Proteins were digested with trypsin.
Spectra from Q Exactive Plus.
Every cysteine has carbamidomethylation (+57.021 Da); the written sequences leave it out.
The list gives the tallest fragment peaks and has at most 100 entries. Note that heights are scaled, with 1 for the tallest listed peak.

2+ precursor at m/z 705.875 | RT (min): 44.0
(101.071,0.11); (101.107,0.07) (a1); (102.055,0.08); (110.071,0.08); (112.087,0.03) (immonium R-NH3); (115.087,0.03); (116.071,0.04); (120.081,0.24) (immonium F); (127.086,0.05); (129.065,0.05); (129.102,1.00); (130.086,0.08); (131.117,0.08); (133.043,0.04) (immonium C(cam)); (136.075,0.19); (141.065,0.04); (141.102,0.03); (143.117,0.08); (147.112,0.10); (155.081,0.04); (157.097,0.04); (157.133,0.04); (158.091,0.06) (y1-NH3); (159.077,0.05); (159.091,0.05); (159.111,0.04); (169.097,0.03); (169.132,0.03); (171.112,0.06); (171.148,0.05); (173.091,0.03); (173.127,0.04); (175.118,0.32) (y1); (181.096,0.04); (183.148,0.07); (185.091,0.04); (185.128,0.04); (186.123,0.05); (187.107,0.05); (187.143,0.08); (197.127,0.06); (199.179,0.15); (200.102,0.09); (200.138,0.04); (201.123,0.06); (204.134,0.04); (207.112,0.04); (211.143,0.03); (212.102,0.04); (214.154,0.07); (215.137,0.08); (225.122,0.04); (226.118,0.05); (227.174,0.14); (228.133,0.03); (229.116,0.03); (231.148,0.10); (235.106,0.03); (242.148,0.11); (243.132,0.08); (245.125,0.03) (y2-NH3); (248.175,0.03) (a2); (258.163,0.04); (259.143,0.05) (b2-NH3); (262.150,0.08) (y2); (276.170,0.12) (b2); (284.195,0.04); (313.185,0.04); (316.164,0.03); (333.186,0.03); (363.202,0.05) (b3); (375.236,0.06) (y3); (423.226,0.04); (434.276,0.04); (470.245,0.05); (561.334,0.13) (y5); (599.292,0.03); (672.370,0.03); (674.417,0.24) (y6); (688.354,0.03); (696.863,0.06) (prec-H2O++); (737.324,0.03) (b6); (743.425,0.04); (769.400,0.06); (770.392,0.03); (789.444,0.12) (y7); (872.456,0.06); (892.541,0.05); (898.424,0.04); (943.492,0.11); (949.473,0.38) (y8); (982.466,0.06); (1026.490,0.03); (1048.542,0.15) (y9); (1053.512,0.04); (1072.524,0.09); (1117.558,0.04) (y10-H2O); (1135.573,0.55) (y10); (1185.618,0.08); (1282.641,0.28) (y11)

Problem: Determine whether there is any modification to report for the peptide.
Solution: None.

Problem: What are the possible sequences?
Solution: KFSVCDISVISR
Match confidence: near certain

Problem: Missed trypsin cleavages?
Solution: The count is 1, after K1.

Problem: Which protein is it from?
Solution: Small ribosomal subunit protein bS6c (rps6, A0T0L0), residues 35 to 46.

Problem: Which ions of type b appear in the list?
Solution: b2, b3 and b6.